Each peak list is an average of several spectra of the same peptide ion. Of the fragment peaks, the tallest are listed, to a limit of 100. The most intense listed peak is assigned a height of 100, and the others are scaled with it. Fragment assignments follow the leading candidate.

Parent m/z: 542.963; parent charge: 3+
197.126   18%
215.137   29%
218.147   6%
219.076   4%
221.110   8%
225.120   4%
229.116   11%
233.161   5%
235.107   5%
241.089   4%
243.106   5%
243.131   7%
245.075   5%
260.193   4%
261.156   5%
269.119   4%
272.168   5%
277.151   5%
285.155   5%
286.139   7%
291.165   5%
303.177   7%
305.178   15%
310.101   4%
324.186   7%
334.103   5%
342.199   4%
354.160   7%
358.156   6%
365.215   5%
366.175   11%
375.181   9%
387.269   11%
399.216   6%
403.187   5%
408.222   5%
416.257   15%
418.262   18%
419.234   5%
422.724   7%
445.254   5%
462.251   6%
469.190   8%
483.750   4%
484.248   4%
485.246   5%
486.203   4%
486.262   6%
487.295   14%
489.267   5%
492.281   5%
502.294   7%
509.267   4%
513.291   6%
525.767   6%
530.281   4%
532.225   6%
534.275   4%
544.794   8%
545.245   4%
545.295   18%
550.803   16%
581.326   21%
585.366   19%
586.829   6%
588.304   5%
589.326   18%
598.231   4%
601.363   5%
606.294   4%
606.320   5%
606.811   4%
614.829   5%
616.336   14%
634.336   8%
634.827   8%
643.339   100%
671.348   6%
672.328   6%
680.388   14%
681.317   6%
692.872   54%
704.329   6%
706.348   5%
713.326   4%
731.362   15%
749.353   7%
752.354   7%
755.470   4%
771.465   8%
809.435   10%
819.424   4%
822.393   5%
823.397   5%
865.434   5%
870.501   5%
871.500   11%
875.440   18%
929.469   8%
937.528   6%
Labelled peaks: 218.147 -> y2, 305.178 -> y3, 418.262 -> y4, 581.326 -> y5, 291.165 -> y5^2, 680.388 -> y6, 809.435 -> y7, 937.528 -> y8, 550.803 -> y9^2, 614.829 -> y10^2, 643.339 -> y11^2, 692.872 -> y12^2, 462.251 -> y12^3, 243.131 -> b2, 342.199 -> b3, 399.216 -> b4, 606.320 -> y10-NH3^2, 634.336 -> y11-H2O^2, 634.827 -> y11-NH3^2, 225.120 -> b2-H2O, 324.186 -> b3-H2O, 509.267 -> b5-H2O, 672.328 -> b6-H2O, 929.469 -> b8-H2O, 215.137 -> a2, 229.116 -> int. EV, 277.151 -> int. YL, 285.155 -> int. VGQ
Assignment: ELVGQYKEVYLSAK
Posterior probability: 0.99
Source protein: Pyruvate, phosphate dikinase 1, chloroplastic (PPDK1, P11155) | Position in protein: 253-266 | Stretches of unproven order: E1-L2, A13-K14

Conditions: Derived from Zea mays. The method of fragmentation was CID.